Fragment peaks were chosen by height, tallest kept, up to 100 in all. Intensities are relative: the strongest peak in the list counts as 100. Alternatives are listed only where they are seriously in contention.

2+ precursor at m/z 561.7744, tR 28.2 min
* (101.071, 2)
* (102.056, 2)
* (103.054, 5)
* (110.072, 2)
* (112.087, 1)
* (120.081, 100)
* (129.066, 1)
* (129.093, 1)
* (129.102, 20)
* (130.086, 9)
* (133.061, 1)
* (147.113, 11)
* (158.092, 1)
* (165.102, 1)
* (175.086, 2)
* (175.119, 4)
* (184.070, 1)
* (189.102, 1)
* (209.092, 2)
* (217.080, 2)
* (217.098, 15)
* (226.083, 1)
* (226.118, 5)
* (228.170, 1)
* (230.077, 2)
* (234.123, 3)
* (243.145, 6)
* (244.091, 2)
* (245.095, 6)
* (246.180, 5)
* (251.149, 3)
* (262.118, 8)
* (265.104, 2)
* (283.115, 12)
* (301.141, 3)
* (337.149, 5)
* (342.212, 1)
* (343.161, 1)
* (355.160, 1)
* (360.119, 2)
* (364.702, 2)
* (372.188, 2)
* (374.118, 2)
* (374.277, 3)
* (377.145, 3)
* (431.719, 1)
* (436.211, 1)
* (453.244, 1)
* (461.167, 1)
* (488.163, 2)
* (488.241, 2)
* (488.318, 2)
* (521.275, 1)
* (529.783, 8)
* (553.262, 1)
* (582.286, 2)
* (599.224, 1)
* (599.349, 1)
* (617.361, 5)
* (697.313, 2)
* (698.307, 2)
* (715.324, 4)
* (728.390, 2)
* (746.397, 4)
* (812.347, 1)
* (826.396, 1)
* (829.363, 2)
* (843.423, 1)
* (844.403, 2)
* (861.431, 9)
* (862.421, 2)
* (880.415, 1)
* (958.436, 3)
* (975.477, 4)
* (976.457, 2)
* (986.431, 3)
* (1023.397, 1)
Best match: FNDEENKVK [0.99]
Monoisotopic mass: 1121.5353 Da | Intensity explained: 66% | Bond coverage: 8 of 8 | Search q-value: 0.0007 | Organism: Arabidopsis thaliana | Order not shown by the fragments: none
Labelled peaks:
m/z 120.08: imm F
m/z 129.10: y1-H2O
m/z 147.11: y1
m/z 861.43: y7
m/z 130.09: y1-NH3
m/z 262.12: b2
m/z 245.10: b2-NH3
m/z 243.15: NK internal
m/z 246.18: y2
m/z 617.36: y5
m/z 975.48: y8
m/z 746.40: y6
m/z 234.12: a2
m/z 374.28: y3
m/z 377.15: b3
m/z 488.32: y4
m/z 488.16: NDEE internal
m/z 102.06: imm E
m/z 360.12: b3-NH3
m/z 488.24: y8²⁺
m/z 230.08: ND internal
m/z 728.39: y6-H2O
m/z 374.12: DEE internal
m/z 844.40: y7-NH3
m/z 372.19: ENK internal
m/z 244.09: EN internal
m/z 364.70: y6-H2O²⁺
m/z 599.35: y5-H2O
m/z 342.21: NKV internal
m/z 843.42: y7-H2O
m/z 226.08: EN-H2O internal
m/z 228.17: y2-H2O
m/z 553.26: parent-NH3²⁺

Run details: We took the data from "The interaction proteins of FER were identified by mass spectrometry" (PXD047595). Species sampled: Arabidopsis thaliana. Immunoprecipitation-mass spectrometry was used to identify proteins interacting with the receptor-like kinase FERONIA in Arabidopsis, using FER-GFP transgenic plants. A control pull-down was compared with FER-GFP pull-downs at 0 h and 6 h. Enzymatic digestion was performed using trypsin. The mass spectrometer used was Q Exactive Plus, with HCD as the fragmentation method.